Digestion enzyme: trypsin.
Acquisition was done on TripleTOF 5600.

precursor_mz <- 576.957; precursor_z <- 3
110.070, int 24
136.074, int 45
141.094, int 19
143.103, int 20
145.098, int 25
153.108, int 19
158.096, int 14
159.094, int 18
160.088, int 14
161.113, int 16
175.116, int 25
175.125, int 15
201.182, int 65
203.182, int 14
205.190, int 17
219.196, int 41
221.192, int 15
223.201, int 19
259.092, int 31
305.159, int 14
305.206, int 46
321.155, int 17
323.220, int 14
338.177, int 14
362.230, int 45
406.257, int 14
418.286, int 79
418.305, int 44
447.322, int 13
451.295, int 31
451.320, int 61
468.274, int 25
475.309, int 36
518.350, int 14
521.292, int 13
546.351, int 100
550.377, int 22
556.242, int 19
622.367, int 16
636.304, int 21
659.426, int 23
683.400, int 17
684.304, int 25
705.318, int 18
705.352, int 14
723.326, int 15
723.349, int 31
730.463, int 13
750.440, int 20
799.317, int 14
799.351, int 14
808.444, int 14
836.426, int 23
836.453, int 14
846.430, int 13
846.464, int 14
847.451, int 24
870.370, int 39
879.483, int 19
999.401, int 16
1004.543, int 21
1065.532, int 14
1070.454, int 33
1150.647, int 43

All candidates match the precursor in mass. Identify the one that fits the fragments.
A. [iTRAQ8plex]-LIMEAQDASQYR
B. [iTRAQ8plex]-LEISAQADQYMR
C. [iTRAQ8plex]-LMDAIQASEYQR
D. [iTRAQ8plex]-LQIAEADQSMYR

Selected: D, [iTRAQ8plex]-LQIAEADQSMYR. Matching the b and y ions to the spectrum gives 3 for A, 2 for B, 3 for C and 12 for D.

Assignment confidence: 99%
Annotation:
y1: 175.116
y2: 338.177
y4: 556.242
y5: 684.304
y6: 799.351
y7: 870.370
y8: 999.401
y9: 1070.454
b1: 418.305
b2: 546.351
b3: 659.426
b4: 730.463
y1-17: 158.096
y2-17: 321.155
a2: 518.350
imm. Y: 136.074
whole tag: 305.206